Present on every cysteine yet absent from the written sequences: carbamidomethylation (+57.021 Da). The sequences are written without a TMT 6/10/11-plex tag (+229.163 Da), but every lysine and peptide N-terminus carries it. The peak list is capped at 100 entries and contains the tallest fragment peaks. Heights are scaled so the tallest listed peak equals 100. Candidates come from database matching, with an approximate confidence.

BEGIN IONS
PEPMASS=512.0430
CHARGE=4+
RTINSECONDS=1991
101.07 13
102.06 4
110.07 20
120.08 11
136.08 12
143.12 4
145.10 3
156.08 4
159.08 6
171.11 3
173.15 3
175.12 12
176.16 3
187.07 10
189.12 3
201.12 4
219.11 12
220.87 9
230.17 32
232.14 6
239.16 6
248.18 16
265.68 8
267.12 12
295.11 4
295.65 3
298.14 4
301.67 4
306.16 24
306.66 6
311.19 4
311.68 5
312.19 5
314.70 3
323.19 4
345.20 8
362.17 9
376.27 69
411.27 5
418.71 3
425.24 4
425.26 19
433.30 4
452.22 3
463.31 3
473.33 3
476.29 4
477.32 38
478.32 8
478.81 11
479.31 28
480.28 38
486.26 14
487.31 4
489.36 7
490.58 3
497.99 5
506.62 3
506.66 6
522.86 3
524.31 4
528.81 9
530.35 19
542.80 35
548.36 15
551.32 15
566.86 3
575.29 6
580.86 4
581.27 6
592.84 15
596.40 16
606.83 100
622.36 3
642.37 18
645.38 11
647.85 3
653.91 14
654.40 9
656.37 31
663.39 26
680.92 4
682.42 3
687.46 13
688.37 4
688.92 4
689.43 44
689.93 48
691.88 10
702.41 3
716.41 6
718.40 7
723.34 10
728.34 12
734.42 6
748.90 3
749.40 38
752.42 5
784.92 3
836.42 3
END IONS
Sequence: EEVRPMLQVADATK
Est. probability: 99%
Runners-up: none in contention
Elemental formula: C83[13C]8H155N21[15N]2O27S | Monoisotopic mass: 2044.1393 Da | Mass error: +1.8 ppm | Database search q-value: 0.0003 | Protein's organism: Oceanidesulfovibrio marinus
Fragment matches:
b8++	606.83
y1+	376.27
y2+	477.32
b11++	749.40
b7++	542.80
cleaved tag	230.17
b9++	656.37
y4+	663.39
y3-H2O+	530.35
y3+	548.36
b6++	486.26
Q immonium	101.07
y4-H2O+	645.38
b10++	691.88
y3-H2O++	265.68
y5-H2O+	716.41
y5+	734.42
y2++	239.16
y4-H2O++	323.19
E immonium	102.06
b12++	784.92
b9-NH3++	647.85

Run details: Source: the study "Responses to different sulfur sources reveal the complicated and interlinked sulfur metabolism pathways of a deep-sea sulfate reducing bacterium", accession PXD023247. The sample was obtained from Oceanidesulfovibrio marinus. A sulfate-reducing bacterium isolated from deep-sea cold seep sediment was grown in sulfate-reducing medium with different added sulfur sources (sulfate, thiosulfate, sulfite, sulfide) or incubated in situ at a cold seep versus the laboratory, and its proteome was compared by TMT-labelled quantitative proteomics. The runs are high-pH reverse-phase fractions of a pooled TMT-labelled peptide mixture. Experimental condition: run type: fraction series; strain: CS1; material: cells. Proteolysis was carried out with trypsin. Acquisition: HCD on Q Exactive Plus.